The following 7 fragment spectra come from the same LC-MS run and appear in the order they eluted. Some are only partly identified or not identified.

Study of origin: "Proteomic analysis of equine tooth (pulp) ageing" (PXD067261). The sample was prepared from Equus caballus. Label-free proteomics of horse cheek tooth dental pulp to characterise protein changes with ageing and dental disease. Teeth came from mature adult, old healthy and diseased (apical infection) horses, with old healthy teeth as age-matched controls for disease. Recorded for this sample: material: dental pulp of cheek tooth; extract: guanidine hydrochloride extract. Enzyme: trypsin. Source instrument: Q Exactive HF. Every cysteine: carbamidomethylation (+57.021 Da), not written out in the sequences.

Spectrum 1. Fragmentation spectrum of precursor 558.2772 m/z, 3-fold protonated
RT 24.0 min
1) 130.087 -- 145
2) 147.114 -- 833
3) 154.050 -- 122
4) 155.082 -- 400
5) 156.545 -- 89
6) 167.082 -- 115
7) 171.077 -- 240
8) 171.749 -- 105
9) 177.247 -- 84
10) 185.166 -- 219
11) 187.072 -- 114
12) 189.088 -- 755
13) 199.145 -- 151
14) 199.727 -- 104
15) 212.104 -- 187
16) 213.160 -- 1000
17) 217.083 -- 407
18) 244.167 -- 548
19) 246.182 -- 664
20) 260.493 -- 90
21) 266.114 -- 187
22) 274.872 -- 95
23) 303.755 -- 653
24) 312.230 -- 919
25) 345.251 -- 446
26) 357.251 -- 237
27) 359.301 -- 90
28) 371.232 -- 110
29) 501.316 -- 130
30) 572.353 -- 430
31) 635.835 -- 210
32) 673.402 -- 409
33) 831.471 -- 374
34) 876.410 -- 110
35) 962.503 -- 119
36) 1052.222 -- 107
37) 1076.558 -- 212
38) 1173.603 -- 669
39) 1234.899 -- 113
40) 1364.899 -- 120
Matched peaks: 147.114 y(1) +K, 244.167 y(2) +P, 501.316 y(4) +TR, 572.353 y(5) +A, 673.402 y(6) +T, 831.471 y(8) +GT, 1076.558 y(11) +GGM, 1173.603 y(12) +P, 635.835 y(13)(2+) +P, 217.083 b(2) +SE, 130.087 y(1)-NH3, 189.088 a(2), 155.082 internal GP, 212.104 internal PGG
Peptide call: SEQGPPGGMGTTATRPK picked at isotope +1
Chance of being right: 0.98
Order not fixed by the main ion series: S1-E2, Q3-G4, G7-M9, G10-T11, T14-R15

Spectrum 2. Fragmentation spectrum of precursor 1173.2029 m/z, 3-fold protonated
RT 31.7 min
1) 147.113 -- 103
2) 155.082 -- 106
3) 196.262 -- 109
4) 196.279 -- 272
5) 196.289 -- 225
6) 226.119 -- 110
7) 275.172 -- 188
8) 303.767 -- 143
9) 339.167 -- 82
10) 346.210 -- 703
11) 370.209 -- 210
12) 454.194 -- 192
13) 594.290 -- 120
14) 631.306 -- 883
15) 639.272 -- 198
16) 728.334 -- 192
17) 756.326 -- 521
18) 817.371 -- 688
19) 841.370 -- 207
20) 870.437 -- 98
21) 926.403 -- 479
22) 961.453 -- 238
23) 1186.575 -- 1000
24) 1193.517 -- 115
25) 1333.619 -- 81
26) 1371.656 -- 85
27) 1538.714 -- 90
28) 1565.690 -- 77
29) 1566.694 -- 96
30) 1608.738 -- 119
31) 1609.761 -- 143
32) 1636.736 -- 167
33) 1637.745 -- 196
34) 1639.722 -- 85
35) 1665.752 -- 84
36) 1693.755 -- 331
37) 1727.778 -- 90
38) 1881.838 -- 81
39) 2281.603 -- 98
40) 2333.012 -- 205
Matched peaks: 147.113 y(1) +K, 275.172 y(3) +GA, 346.210 y(4) +A, 631.306 y(7) +P[Oxidation]GD, 817.371 y(9) +GE, 1186.575 y(13), 1371.656 y(15) +GQ, 1727.778 y(19), 1881.838 y(21) +GP, 756.326 b(8), 926.403 b(10) +P[Oxidation]G, 1193.517 b(13) +PP[Oxidation]G, 1565.690 b(17), 1636.736 b(18) +A, 1693.755 b(19) +G, 728.334 a(8), 1608.738 a(18), 155.082 internal GP, 226.119 internal GPA, 339.167 internal P[Oxidation]GPA, 370.209 internal P[Oxidation]GAK, 454.194 internal PP[Oxidation]GAD, 1566.694 b(17) 13C, 1637.745 b(18) 13C
Peptide call: GAP[Oxidation]GDRGEP[Oxidation]GPP[Oxidation]GPAGFAGPP[Oxidation]GADGQP[Oxidation]GAKGEP[Oxidation]GDAGAK
Chance of being right: 0.35
Other candidates: anything else - 0.65

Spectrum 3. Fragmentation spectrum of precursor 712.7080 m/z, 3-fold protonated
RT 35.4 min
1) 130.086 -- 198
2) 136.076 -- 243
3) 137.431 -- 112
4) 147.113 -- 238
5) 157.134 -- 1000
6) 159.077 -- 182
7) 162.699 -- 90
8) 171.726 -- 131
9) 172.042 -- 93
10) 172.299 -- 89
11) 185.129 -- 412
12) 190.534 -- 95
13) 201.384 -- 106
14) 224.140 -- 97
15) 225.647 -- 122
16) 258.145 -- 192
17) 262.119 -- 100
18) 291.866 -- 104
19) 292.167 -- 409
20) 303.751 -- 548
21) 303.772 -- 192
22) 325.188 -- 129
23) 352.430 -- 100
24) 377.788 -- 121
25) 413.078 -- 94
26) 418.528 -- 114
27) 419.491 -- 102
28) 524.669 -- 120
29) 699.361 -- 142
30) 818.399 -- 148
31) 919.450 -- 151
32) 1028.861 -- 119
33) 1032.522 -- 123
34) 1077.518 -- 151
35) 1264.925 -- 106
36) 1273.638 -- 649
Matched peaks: 147.113 y(1) +K, 818.399 y(7), 919.450 y(8) +T, 1077.518 y(10) +SA, 1273.638 y(12) +PV, 185.129 b(2) +AL, 130.086 y(1)-NH3, 325.188 b(4)-H2O, 157.134 a(2), 159.077 internal TG, 258.145 internal TGV, 292.167 internal YK, 136.076 Y immonium
Peptide call: ALTGVEYKPVSATGVEDRDK picked at isotope +1
Chance of being right: 0.90
Order not fixed by the main ion series: A1-L2, T3-K8, P9-V10, S11-A12, G14-D19

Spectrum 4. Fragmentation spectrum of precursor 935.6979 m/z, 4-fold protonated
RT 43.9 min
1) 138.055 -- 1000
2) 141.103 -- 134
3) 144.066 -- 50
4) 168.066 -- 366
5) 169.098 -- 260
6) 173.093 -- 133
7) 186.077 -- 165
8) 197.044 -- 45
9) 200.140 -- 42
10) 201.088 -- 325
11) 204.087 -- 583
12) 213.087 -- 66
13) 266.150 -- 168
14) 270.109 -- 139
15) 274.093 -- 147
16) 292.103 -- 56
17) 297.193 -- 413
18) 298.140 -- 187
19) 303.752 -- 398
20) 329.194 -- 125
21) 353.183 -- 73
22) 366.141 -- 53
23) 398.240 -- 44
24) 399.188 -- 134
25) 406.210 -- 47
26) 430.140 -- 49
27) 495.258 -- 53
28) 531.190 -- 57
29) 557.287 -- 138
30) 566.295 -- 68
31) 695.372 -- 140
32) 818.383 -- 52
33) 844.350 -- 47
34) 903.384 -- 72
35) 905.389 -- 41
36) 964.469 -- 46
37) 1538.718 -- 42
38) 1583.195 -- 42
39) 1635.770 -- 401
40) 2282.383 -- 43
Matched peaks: 557.287 y(4), 903.384 y(7) +ACD, 1538.718 y(14), 1635.770 y(15) +P, 818.383 y(15)(2+), 201.088 b(2) +EA, 844.350 b(8), 173.093 a(2)
Peptide call: EALPDGCTPPASAAAPAETPAKPPAPAAEVACDHCLK picked at isotope +1
Chance of being right: 0.60
Other candidates: anything else - 0.40

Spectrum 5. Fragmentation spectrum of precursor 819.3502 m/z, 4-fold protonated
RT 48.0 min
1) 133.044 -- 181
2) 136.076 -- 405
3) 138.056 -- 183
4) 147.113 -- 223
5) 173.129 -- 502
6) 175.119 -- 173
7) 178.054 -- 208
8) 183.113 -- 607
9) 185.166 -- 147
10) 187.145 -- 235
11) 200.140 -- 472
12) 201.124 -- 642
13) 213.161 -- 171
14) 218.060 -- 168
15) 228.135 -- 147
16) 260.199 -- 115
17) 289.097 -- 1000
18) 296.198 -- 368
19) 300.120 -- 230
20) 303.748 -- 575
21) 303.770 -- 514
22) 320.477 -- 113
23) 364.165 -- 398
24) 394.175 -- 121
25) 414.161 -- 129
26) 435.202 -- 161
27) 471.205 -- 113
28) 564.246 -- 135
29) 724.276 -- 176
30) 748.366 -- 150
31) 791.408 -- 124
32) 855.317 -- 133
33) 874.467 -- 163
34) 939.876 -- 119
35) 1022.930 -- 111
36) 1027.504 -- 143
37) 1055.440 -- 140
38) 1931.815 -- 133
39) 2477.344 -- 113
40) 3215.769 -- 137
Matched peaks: 147.113 y(1) +K, 364.165 y(3) +CG, 435.202 y(4) +A, 564.246 y(5) +E, 724.276 y(6) +C, 855.317 y(7) +M, 1055.440 y(9) +SL, 201.124 b(2) +VT, 939.876 y(16)-H2O(2+), 183.113 b(2)-H2O, 296.198 b(3)-H2O, 1022.930 b(17)-H2O(2+), 173.129 a(2), 289.097 internal ACG, 300.120 internal PSD, 414.161 internal NPSD, 133.044 C(cam) immonium
Peptide call: VTLNPSDPQHCQICHCDGVSLMCEACGK picked at isotope +1
Chance of being right: 0.80
Other candidates: VTLN[Deamidated]PSDPQHCQICHCDGVSLMCEACGK - 0.05; anything else - 0.15
A deamidated peptide is hard to tell from a heavier isotope of the unmodified one.

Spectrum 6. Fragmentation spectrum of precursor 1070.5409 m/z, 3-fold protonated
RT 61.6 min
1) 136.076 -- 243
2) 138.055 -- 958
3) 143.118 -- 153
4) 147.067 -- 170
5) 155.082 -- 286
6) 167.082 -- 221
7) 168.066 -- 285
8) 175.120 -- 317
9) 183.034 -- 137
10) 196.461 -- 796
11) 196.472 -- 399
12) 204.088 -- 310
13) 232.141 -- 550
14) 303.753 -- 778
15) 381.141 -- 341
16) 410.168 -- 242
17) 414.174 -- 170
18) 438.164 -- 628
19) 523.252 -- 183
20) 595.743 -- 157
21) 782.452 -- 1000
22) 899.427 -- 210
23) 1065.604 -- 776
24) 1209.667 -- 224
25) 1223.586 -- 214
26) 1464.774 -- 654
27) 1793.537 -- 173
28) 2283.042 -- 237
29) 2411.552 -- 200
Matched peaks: 175.120 y(1) +R, 782.452 y(8), 1065.604 y(11) +PSV, 1209.667 y(13) +GS, 1464.774 y(16) +PSA, 414.174 b(4), 1223.586 b(12)-H2O
Peptide call: ANNNIDAQEASIMVSVSPSAGSPSVPGGSVPIR picked at isotope +1
Chance of being right: 0.60
Other candidates: anything else - 0.40

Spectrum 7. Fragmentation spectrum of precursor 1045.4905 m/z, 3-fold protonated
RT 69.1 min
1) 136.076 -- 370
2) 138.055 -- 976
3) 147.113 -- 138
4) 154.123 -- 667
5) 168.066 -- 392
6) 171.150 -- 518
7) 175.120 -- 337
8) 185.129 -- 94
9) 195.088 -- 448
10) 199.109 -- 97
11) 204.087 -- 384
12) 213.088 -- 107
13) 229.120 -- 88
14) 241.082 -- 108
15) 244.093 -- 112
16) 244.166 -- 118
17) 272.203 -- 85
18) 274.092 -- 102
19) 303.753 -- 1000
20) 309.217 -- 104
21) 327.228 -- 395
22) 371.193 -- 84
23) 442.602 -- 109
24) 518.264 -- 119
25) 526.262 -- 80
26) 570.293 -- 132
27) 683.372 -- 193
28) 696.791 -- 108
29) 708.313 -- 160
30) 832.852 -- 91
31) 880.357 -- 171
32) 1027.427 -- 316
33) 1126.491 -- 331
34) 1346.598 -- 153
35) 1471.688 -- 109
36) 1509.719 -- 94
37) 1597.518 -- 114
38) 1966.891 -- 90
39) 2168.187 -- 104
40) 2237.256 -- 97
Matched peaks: 175.120 y(1) +R, 708.313 y(6), 880.357 y(8) +GD, 1027.427 y(9) +F, 1126.491 y(10) +V, 1346.598 y(12) +GY, 185.129 b(2) +AL, 371.193 b(4) +AD, 570.293 b(6) +AQ, 683.372 b(7) +I, 518.264 internal PYSAV, 136.076 Y immonium
Peptide call: ALADAQIPYSAVEQACVGYVFGDSTCGQR picked at isotope +1
Chance of being right: 0.90
Order not fixed by the main ion series: A1-L2, A3-D4, A5-Q6, P8-V17, G18-Y19, G22-D23, S24-Q28